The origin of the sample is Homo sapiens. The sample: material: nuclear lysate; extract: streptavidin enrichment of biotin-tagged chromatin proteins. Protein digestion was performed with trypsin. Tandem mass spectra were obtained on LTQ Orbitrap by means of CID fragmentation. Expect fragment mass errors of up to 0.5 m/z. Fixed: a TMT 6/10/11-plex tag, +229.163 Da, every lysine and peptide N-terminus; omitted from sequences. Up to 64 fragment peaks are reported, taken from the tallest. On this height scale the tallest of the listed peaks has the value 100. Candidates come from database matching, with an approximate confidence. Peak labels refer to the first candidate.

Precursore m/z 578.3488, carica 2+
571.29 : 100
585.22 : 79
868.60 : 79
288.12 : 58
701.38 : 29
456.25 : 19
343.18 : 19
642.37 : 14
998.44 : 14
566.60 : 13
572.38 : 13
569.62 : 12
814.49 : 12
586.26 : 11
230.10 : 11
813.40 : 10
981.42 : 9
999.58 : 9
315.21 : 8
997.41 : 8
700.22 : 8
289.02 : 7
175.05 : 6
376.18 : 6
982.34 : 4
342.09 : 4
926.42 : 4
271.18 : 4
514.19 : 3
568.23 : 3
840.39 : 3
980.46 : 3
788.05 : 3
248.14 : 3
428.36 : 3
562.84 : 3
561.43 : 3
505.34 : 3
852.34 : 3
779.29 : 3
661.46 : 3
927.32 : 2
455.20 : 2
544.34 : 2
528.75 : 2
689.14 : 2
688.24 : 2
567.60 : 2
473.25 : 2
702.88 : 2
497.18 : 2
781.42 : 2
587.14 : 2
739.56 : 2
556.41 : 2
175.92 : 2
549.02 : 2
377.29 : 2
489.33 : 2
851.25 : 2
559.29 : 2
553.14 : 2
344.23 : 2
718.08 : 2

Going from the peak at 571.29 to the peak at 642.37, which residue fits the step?
The interval measures 71.08 and matches alanine (A), residue mass 71.04.

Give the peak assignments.
175.05 y1, 288.12 y2, 514.19 y4, 585.22 y5, 700.22 y6, 813.40 y7, 343.18 b1, 456.25 b2, 571.29 b3, 642.37 b4, 868.60 b6, 981.42 b7, 271.18 y2-NH3, 497.18 y4-NH3, 568.23 y5-NH3, 315.21 a1, 428.36 a2, 840.39 a6, 572.38 b3 isotope, 586.26 y5 isotope, 982.34 b7 isotope

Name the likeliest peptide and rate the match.
ILDAPEIR
Estimated probability: 99%

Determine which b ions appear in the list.
b1, b2, b3, b4, b6 and b7.

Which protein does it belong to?
Cell division cycle protein 20 homolog (CDC20, Q12834), residues 175 to 182.

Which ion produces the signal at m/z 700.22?
It is y6 at m/z 700.22: the last 6 residues (DAPEIR), charge 1+.